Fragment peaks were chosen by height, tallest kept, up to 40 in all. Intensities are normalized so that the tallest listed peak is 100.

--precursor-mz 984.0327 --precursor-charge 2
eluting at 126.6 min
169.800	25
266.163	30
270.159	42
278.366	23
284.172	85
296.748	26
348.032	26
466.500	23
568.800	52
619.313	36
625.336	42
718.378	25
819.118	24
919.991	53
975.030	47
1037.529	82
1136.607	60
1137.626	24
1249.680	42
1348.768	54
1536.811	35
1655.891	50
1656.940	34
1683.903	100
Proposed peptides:
* (+42.01)-ARPLEEALDVIVSTFHK	90%
Mods: acetylation on the N-terminus
Chemical formula: C89H143N23O27
Calculated mass: 1966.0524 Da
Cleavages seen: 7 of 16
Organism: Mus musculus
Observed mass: 1966.051 Da
Stretches of unproven order: A1-R2, P3-D9, S13-T14, H16-K17
Fragment ions: {"284.172": "y2", "619.313": "y5", "718.378": "y6", "270.159": "b2", "1037.529": "b9", "1136.607": "b10", "568.800": "b10++", "1249.680": "b11", "625.336": "b11++", "1348.768": "b12", "1536.811": "b14", "1683.903": "b15", "266.163": "y2-H2O", "1655.891": "a15", "975.030": "precursor-H2O++"}

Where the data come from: The sample under study is from Mus musculus. Proteins were subjected to digestion with trypsin. These are HCD spectra acquired on Orbitrap Exploris 480.